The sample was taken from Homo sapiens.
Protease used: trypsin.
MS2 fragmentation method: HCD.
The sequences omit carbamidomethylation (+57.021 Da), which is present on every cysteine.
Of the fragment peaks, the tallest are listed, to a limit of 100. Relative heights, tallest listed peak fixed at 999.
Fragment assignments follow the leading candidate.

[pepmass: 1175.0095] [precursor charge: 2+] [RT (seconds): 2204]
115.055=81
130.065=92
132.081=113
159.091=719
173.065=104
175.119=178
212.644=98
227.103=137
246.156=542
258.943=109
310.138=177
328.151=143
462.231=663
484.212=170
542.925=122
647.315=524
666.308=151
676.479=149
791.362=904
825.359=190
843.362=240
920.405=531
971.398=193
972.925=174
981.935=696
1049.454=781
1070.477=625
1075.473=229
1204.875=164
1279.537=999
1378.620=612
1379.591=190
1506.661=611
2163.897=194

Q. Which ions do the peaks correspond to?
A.
- y1 +R, 175.119
- y2 +A, 246.156
- y4 +SE, 462.231
- y6 +GQ, 647.315
- y8 +GS, 791.362
- y9 +E, 920.405
- y10 +E, 1049.454
- y12 +TE, 1279.537
- y13 +V, 1378.620
- y15 +GA, 1506.661
- y19++, 981.935
- b4, 484.212
- b7 +ETQ[+0.9840], 843.362
- b9 +GA, 971.398
- b10 +V, 1070.477
- y19-H2O++, 972.925
- PE internal, 227.103
- PET-H2O internal, 310.138
- PET internal, 328.151
- imm(W), 159.091

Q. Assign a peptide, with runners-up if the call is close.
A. {"AEWPETQ[+0.9840]GAVTEEEGSGQSEAR": "99%"}

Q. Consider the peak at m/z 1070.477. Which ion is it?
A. m/z 1070.477 is labelled b10, which refers to the first 10 residues (AEWPETQGAV), charge 1+.